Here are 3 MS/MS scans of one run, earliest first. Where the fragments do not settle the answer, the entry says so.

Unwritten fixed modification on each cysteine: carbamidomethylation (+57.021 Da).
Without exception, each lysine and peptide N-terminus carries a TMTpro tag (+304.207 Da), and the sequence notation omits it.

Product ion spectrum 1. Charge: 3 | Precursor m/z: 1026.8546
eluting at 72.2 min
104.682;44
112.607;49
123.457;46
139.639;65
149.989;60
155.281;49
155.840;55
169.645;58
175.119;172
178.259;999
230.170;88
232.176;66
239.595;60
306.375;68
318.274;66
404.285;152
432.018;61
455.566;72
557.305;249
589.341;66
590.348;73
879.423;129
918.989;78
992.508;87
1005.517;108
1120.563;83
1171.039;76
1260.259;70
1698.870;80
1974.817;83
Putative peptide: VADECIQIM[Oxidation]GGMGFMKEPGVER
Confidence: more likely than not, 70%
Alternatives: VADECIQIMGGM[Oxidation]GFMKEPGVER (less likely, 10%); VADECIQIMGGMGFM[Oxidation]KEPGVER (less likely, 10%)
These differ only in where the modification sits.
Organism: Mus musculus
Explained peaks for the leading candidate: y(1) 175.119 | b(1) 404.285 | y(5) 557.305 | b(3) 590.348 | b(5) 879.423 | b(6) 992.508 | precursor-CH4SO 3+ 1005.517 | b(7) 1120.563 | y(13) 1698.870

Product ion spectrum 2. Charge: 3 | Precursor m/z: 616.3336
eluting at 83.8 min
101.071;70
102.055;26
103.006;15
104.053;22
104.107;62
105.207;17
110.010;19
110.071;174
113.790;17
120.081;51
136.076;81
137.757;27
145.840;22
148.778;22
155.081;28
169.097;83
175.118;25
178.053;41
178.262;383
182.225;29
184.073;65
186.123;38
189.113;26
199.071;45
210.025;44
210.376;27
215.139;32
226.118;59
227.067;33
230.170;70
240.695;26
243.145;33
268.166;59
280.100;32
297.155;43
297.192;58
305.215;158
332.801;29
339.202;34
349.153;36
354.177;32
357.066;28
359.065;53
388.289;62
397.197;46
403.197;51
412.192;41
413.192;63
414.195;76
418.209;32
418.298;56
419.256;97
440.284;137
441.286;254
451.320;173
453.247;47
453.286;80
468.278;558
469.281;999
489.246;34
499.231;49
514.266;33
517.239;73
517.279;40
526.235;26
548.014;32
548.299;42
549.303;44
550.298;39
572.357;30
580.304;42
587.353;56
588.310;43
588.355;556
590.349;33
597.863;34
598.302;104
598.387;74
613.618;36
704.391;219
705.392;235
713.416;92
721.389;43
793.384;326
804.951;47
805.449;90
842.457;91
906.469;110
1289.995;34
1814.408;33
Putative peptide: NMQDLVEDFK
Confidence: highly likely, 90%
Molecular formula: C69[13C]14H133N15[15N]4O25S; Calculated mass: 1845.9792 Da; Cleavages seen: 8 of 9
Explained peaks: imm(Q) 101.071 | imm(E) 102.055 | imm(M) 104.053 | imm(F) 120.081 | whole tag 305.215 | b(1) 419.256 | y(1) 451.320 | b(2) 550.298 | y(2) 598.387 | y(3) 713.416 | b(4) 793.384 | y(4) 842.457 | b(5) 906.469

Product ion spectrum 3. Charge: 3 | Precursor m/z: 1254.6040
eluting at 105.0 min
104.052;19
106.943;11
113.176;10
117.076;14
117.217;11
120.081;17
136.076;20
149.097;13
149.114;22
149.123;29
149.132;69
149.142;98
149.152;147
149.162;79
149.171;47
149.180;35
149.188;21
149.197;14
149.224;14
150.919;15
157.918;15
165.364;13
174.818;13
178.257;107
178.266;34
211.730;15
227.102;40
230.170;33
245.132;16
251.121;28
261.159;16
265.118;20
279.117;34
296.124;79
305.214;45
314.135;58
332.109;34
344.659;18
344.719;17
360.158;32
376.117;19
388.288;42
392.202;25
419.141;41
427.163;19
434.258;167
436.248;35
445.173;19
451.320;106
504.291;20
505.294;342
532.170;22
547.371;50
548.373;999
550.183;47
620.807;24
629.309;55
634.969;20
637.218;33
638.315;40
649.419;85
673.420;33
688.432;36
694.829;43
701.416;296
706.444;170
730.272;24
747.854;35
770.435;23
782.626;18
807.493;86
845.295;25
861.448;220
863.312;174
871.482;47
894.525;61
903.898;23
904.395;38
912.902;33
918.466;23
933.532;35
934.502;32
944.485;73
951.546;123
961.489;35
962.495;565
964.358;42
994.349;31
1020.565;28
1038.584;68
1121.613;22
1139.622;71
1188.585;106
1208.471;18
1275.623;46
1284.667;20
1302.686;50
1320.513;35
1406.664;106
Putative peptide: EAPVCTPESMSSEDMLFMLYTSGSTGTPK
Confidence: almost certain, 99%
Molecular formula: C149[13C]14H259N33[15N]4O55S4; Calculated mass: 3760.7841 Da; Cleavages seen: 18 of 28; Organism: Mus musculus
Explained peaks: imm(M) 104.052 | imm(F) 120.081 | imm(Y) 136.076 | internal PE 227.102 | internal ML 245.132 | internal FM-CO 251.121 | internal LF 261.159 | internal YT 265.118 | internal FM 279.117 | internal PES-H2O 296.124 | whole tag 305.214 | internal PES 314.135 | internal SED 332.109 | y(4)-H2O 2+ 344.719 | internal DML 360.158 | internal EDM 376.117 | internal MLF 392.202 | internal SSED 419.141 | b(1) 434.258 | internal PESM 445.173 | y(1) 451.320 | b(2) 505.294 | y(2) 548.373 | y(3) 649.419 | a(4) 673.420 | y(4)-H2O 688.432 | b(4) 701.416 | y(4) 706.444 | y(5) 807.493 | b(5) 861.448 | y(6) 894.525 | y(7)-H2O 933.532 | a(6) 934.502 | b(6)-H2O 944.485 | y(7) 951.546 | b(6) 962.495 | y(8)-H2O 1020.565 | y(8) 1038.584 | y(9)-H2O 1121.613 | y(9) 1139.622 | b(8) 1188.585 | b(9) 1275.623 | y(10)-H2O 1284.667 | y(10) 1302.686 | b(10) 1406.664

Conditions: Material from Mus musculus was analysed. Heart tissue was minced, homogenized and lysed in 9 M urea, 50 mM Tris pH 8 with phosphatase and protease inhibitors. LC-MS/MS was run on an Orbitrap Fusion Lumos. Experimental condition: material: heart. Proteolysis: trypsin. Instrument: Orbitrap Fusion Lumos, HCD.